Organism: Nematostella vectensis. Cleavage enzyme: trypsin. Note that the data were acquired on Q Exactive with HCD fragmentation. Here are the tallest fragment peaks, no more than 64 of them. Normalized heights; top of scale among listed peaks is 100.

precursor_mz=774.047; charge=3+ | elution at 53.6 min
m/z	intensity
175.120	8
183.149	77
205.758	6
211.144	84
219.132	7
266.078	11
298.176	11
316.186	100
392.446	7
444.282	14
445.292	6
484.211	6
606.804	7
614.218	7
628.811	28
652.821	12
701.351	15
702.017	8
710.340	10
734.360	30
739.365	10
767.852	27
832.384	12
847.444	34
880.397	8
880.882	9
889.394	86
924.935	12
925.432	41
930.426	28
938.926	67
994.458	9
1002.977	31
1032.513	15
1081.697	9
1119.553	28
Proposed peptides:
1. YRTAGNAIGQSHYDENVKPLS (99%)
Modifications: none
Formula: C100H154N30O34
Share of listed intensity explained: 81%
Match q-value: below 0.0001
Organism: Nematostella vectensis
Stretches of unproven order: Y1-A7, G9-Q10, L20-S21
What each peak is: y3 (316.186), b16++ (889.394), internal PL (211.144), internal PL-CO (183.149), b17++ (938.926), b8 (847.444), b18++ (1002.977), b7 (734.360), b12++ (628.811), b11 (1119.553), b17-NH3++ (930.426), b14++ (767.852), b10 (1032.513), y4 (444.282), b15++ (832.384), y3-H2O (298.176), b13++ (710.340), b16-NH3++ (880.882), b18-NH3++ (994.458), b16-H2O++ (880.397), y2 (219.132)